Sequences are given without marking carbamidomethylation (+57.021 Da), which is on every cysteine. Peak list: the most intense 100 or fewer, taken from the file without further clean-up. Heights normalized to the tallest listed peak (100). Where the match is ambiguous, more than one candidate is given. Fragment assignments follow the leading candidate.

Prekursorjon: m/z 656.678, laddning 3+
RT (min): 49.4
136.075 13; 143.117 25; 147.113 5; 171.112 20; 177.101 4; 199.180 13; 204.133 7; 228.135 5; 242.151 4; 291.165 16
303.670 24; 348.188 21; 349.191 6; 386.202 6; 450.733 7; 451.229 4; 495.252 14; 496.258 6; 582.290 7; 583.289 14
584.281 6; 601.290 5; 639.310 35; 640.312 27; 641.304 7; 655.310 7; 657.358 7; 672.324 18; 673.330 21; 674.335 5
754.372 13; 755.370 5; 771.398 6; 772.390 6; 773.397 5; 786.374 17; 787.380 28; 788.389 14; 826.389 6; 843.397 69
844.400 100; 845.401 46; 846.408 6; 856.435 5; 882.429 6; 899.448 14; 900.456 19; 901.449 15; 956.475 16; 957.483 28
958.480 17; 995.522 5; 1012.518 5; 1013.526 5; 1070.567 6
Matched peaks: 147.113 is y(1) +K, 204.133 is y(2) +G, 291.165 is y(3) +S, 348.188 is y(4) +G, 495.252 is y(5) +F, 582.290 is y(6) +S, 639.310 is y(7) +G, 786.374 is y(8) +F, 843.397 is y(9) +G, 956.475 is y(10) +I, 171.112 is b(2) +AV, 601.290 is b(6), 672.324 is b(7) +A, 771.398 is b(8) +V, 386.202 is b(8)^2+, 899.448 is b(9) +Q, 583.289 is b(6)-18, 754.372 is b(8)-17, 882.429 is b(9)-17, 995.522 is b(10)-17, 143.117 is a(2), 228.135 is internal-VQ, 242.151 is internal-QL, 349.191 is y(4) M+1, 496.258 is y(5) M+1, 640.312 is y(7) M+1, 755.370 is b(8)-17 M+1
Peptide: AVSK[Carbamyl]GDAVQLIGFGSFGSGK
Probability correct: 80%
Competing matches: [Carbamyl]-AVSKGDAVQLIGFGSFGSGK (prob. 5%)
Source protein: Bacterial DNA-binding family protein (hupB, A0A081V8L5)

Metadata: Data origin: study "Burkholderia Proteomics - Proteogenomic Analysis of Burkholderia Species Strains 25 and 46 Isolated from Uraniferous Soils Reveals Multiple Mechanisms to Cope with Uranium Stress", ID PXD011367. The sample was prepared from Burkholderia sp. H5.7(2011). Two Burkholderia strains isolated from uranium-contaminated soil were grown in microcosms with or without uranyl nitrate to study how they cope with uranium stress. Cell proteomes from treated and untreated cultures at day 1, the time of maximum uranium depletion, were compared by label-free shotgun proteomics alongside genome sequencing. Conditions of this sample: strain: SRS-46; genome: SAMN08567954; material: cells; treatment: untreated (no uranium); dose: 0 µM uranium; time: 1 day; medium: 4 M medium with 0.04% yeast extract. The protease here was trypsin. The experiment used Q Exactive as its mass spectrometer.